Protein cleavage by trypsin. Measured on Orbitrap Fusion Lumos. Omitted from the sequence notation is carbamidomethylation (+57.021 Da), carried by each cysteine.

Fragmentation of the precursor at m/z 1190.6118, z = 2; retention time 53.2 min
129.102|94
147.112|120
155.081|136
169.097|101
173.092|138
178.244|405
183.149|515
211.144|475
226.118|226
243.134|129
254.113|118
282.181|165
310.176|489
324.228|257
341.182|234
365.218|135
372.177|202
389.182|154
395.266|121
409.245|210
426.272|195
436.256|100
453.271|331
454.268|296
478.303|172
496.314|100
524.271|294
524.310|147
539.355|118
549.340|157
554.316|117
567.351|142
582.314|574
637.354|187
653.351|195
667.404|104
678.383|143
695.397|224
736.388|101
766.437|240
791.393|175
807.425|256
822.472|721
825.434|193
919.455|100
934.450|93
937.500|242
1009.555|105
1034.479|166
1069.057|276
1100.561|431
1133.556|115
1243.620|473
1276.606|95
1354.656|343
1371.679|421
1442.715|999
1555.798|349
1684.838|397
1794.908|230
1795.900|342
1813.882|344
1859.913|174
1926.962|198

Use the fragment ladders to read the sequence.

The precursor ion at m/z 1190.6118 carries charge 2+, so its neutral mass is 2379.209 Da.

We read the y series from the C-terminus, starting from water plus a proton (19.018):
y1 147.112: +128.094 = K
y2 310.176: +163.064 = Y
y3 409.245: +99.069 = V
y4 524.271: +115.026 = D
y5 637.354: +113.083 = L/I
y7 822.472: +185.118 = a gap that could be G + K
y8 937.500: +115.028 = D
y9 1100.561: +163.061 = Y
y10 1243.620: +143.059 = E(+14.02)
y11 1371.679: +128.059 = Q
y12 1442.715: +71.036 = A
y13 1555.798: +113.083 = L/I
y14 1684.838: +129.040 = E
y15 1813.882: +129.044 = E
y16 1926.962: +113.080 = L/I
Subtract the last y ion from the whole peptide (MH+): 453.25 = an open gap

Reading the b ions from the N-terminus, with a proton (1.007) as the start:
b2 173.092: +172.085 = a gap that could be A + T
b4 341.182: +168.090 = a gap that could be A + P
b5 454.268: +113.086 = L/I
b6 567.351: +113.083 = L/I
b8 825.434: +258.083 = a mass that would fit E + E
b10 1009.555: +184.121 = a gap that could be A + L/I

That gives [172.085][168.090]LLEELAQE(+14.02)YD[185.118]LDVYK; these steps do not settle the rest. I and L are not distinguished.

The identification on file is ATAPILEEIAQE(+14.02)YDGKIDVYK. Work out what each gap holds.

Gap 172.085 -> AT (172.085)
Gap 168.090 -> AP (168.090)
Gap 185.118 -> GK (185.116)
The peptide's calculated mass is 2379.221 Da.

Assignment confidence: 90%
Annotated peaks: 129.102 y1-18 | 147.112 y1 | 155.081 b2-18 | 169.097 internal AP | 173.092 b2 | 183.149 internal PI-28 | 211.144 internal PI | 226.118 b3-18 | 243.134 internal LE | 282.181 internal API | 310.176 y2 | 324.228 internal PIL | 341.182 b4 | 372.177 internal LEE | 395.266 internal APIL | 409.245 y3 | 426.272 a5 | 436.256 b5-18 | 453.271 internal PILE | 454.268 b5 | 524.271 y4 | 539.355 a6 | 549.340 b6-18 | 567.351 b6 | 582.314 internal PILEE | 637.354 y5 | 678.383 b7-18 | 695.397 internal PILEEI | 807.425 b8-18 | 822.472 y7 | 825.434 b8 | 937.500 y8 | 1009.555 b10 | 1069.057 y18(2+) | 1100.561 y9 | 1243.620 y10 | 1354.656 y11-17 | 1371.679 y11 | 1442.715 y12 | 1555.798 y13 | 1684.838 y14 | 1813.882 y15 | 1926.962 y16